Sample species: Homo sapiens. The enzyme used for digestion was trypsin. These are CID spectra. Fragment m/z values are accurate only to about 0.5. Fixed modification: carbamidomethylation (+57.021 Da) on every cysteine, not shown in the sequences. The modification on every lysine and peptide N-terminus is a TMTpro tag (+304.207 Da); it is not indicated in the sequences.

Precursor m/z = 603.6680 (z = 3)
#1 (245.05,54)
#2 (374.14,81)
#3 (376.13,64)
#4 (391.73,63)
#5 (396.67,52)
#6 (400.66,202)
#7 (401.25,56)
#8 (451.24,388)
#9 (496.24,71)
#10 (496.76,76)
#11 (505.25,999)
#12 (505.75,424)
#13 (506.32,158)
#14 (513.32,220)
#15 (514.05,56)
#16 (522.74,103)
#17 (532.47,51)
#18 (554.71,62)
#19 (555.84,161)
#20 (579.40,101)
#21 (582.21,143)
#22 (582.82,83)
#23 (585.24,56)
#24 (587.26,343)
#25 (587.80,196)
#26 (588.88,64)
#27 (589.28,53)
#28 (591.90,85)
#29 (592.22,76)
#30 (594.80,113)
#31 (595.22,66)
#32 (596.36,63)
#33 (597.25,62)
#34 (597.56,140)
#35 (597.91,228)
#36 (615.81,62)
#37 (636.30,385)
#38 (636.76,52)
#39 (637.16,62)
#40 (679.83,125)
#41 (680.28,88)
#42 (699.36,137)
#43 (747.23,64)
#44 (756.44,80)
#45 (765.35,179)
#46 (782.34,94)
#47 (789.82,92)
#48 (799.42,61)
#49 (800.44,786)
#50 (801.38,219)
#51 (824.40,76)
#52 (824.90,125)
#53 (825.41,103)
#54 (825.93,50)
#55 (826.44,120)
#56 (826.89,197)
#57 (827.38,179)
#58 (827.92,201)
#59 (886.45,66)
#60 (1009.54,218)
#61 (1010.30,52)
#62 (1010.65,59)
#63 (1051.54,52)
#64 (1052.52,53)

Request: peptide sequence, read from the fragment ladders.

Precursor neutral mass is 1807.982 Da (m/z 603.6680, charge state 3+).

y series from the C-terminal end, starting value H2O + H+ (19.018):
y1 451.24: +432.22 = K(+304.21)
y2 579.40: +128.16 = Q
y3 636.30: +56.90 = G
y4 765.35: +129.05 = E
y6 1009.54: +244.19 = a gap consistent with D + E, or F + P, or L/I + M, or M(+15.99) + P
Spacing between the final y ion and MH+: 799.45 = a gap, left open

b ladder, starting at 1.007 for a proton, read from the N-terminus:
b1 376.13: +375.12 = A with the terminal +304.21
b2 513.32: +137.19 = H
b3 699.36: +186.04 = W
b4 800.44: +101.08 = T

So far the sequence reads AHWT<gap 244.19>EGQK, with masses in place of the unread parts.

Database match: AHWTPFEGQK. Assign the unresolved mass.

- PF: calculated 244.121, observed 244.19
The peptide's calculated mass is 1807.987 Da.

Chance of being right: 99%
Peak identities:
451.24 → y1
579.40 → y2
636.30 → y3
765.35 → y4
1009.54 → y6
505.25 → y6^2
555.84 → y7^2
376.13 → b1
513.32 → b2
699.36 → b3
800.44 → b4
400.66 → b4^2
522.74 → b6^2
587.26 → b7^2
615.81 → b8^2
679.83 → b9^2
782.34 → b4-H2O
597.91 → precursor-H2O^3
801.38 → b4 iso1